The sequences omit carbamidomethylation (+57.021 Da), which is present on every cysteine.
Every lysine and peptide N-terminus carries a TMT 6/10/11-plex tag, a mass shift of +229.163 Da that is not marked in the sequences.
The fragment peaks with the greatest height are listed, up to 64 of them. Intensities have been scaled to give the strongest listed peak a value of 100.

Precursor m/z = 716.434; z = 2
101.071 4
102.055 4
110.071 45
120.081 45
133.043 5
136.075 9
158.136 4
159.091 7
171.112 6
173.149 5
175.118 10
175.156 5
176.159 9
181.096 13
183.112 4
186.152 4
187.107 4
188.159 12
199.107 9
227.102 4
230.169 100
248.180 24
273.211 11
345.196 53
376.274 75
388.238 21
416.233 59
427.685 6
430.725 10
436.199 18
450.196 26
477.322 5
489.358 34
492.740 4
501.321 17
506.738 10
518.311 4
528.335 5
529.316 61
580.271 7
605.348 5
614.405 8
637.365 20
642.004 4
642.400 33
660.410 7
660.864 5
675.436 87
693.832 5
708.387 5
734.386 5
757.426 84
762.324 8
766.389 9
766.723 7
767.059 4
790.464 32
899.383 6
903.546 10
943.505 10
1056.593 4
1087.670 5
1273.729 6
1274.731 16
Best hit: DALLN(deam)WLK
Conf.: 99%
Elemental formula: C62[13C]8H112N12[15N]2O17
Monoisotopic mass: 1430.8539 Da
Explained intensity: 61%
Observed mass: 1430.853 Da
Stretches of unproven order: none
Ions assigned:
ion	m/z
imm(W)	159.09
cleaved tag	230.17
b1	345.20
y1	376.27
a2	388.24
b2	416.23
y2	489.36
a3	501.32
b3	529.32
a4	614.41
b4	642.40
y3	675.44
b5	757.43
y4	790.46
y5	903.55
b6	943.51
b7	1056.59
y7	1087.67

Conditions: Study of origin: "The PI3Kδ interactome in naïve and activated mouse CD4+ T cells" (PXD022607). Taxonomy: Mus musculus. The sample: material: CD4+ T cell blasts; extract: streptavidin affinity purification; mixed: p110δ-AviTag vs control pull-down, unstimulated vs TCR-stimulated. Peptides were generated by digestion with trypsin. Instrument: Q Exactive Plus, HCD.